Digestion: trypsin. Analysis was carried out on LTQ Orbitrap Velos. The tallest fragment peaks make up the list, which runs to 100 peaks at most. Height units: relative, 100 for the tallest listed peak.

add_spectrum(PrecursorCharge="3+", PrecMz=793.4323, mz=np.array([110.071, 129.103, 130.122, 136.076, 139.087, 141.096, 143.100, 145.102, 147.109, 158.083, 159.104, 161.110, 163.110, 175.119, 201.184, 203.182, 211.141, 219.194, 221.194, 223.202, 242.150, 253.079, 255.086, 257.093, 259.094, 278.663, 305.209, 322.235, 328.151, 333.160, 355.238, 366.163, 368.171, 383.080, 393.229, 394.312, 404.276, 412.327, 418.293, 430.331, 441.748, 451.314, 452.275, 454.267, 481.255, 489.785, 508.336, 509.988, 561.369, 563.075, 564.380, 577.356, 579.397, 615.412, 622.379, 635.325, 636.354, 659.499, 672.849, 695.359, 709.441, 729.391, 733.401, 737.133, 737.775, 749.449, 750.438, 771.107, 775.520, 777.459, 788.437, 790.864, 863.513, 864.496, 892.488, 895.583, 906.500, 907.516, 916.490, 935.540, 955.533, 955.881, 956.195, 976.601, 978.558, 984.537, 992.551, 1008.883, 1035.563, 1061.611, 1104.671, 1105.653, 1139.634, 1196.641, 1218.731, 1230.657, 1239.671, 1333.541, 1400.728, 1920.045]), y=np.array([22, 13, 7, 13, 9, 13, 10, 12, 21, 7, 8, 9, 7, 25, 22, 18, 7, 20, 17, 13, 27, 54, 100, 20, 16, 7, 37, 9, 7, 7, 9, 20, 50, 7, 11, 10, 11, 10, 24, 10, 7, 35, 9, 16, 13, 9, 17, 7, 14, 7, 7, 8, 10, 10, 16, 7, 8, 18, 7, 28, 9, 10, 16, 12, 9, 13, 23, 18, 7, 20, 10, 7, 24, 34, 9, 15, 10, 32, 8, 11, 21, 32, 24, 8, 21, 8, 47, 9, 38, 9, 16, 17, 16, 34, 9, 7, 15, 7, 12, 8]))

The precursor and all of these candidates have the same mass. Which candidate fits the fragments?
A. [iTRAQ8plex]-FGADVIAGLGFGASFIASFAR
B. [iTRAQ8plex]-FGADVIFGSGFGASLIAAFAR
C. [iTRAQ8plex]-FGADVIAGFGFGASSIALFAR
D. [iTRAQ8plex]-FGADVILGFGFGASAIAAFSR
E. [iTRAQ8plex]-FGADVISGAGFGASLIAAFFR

C, [iTRAQ8plex]-FGADVIAGFGFGASSIALFAR.

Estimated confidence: 0.99
Explained peaks:
175.12	y1
242.15	int(IAG)
393.23	y3
452.28	b1
577.36	y5
695.36	b4
777.46	y7
864.50	y8
907.52	b6
935.54	y9
978.56	b7
992.55	y10
1035.56	b8
1139.63	y11
1196.64	y12
1239.67	b10
1400.73	y14